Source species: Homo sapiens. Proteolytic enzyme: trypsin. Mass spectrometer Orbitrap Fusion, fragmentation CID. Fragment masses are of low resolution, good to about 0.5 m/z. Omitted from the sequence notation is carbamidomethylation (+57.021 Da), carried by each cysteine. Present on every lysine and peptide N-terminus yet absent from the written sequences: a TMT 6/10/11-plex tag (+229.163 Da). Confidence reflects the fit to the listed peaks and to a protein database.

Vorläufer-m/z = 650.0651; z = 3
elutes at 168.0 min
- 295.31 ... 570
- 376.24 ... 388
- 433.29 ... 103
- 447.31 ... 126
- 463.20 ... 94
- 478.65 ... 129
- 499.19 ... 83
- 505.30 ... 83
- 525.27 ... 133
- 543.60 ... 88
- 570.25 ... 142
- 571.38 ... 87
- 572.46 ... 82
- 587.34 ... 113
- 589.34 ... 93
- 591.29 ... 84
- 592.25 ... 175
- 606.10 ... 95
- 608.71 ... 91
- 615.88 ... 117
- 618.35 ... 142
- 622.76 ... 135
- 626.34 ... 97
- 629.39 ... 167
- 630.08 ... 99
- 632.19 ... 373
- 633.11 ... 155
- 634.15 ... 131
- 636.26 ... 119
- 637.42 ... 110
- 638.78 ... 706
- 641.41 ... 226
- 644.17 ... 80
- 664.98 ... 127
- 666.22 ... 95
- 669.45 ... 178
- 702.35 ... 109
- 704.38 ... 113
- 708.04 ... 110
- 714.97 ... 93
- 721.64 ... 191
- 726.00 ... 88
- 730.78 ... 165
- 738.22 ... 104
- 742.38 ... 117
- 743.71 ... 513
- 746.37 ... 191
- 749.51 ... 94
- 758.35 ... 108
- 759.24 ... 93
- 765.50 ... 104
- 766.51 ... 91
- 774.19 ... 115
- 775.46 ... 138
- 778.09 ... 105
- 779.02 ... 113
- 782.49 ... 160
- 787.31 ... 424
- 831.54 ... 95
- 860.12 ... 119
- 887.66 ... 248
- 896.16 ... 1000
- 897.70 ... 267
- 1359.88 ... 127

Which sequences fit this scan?
GLVAVLLYWDGKR
Assignment confidence: confident, 98%
Competing matches: nothing close

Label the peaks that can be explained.
295.31 (y3^2+), 499.19 (b3), 570.25 (b4), 589.34 (y3), 622.76 (b9^2+), 644.17 (prec-18^3+), 669.45 (b5), 704.38 (y4), 782.49 (b6), 831.54 (y12^2+), 887.66 (b12^2+), 1359.88 (b10)